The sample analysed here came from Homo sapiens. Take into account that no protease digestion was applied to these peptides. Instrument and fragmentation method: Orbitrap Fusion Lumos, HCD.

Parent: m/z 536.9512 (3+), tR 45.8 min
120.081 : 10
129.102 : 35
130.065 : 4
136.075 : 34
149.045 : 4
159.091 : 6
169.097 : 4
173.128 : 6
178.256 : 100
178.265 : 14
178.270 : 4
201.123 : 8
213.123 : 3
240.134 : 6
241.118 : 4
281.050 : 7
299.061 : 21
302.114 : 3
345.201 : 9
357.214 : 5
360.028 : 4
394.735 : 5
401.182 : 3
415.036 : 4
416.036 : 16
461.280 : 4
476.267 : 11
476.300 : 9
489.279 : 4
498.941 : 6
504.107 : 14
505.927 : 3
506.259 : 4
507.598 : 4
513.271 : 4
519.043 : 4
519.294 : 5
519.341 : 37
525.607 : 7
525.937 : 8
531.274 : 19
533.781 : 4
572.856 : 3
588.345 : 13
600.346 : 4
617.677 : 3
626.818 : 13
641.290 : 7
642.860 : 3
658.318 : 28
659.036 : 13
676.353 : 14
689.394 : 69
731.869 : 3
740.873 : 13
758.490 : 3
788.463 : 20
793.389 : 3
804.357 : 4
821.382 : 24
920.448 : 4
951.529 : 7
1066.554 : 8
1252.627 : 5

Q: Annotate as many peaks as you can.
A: 489.28 [y4], 588.35 [y5], 689.39 [y6], 345.20 [y6^2], 788.46 [y7], 394.74 [y7^2], 951.53 [y8], 476.27 [y8^2], 1066.55 [y9], 533.78 [y9^2], 1252.63 [y10], 626.82 [y10^2], 676.35 [y11^2], 740.87 [y12^2], 357.21 [b3], 658.32 [b5], 821.38 [b6], 920.45 [b7], 731.87 [y12-H2O^2], 240.13 [b2-H2O], 241.12 [b2-NH3], 641.29 [b5-NH3], 804.36 [b6-NH3], 793.39 [a6], 531.27 [prec-NH3^3], 173.13 [internal-VT-CO], 201.12 [internal-VT], 302.11 [internal-WD], 401.18 [internal-VWD], 136.08 [immonium Y], 159.09 [immonium W]

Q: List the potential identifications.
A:
1. KEVWDYVTVRKDA, almost certain, 99%

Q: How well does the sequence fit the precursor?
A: A theoretical m/z of 536.9509 puts the error at +0.6 ppm.

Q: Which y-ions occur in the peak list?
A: y4, y5, y6, y7, y8, y9, y10, y11 and y12.

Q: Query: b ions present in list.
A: b3, b5, b6 and b7.

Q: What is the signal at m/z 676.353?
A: The ion y11^2 accounts for m/z 676.353: the last 11 residues (VWDYVTVRKDA), charge 2+.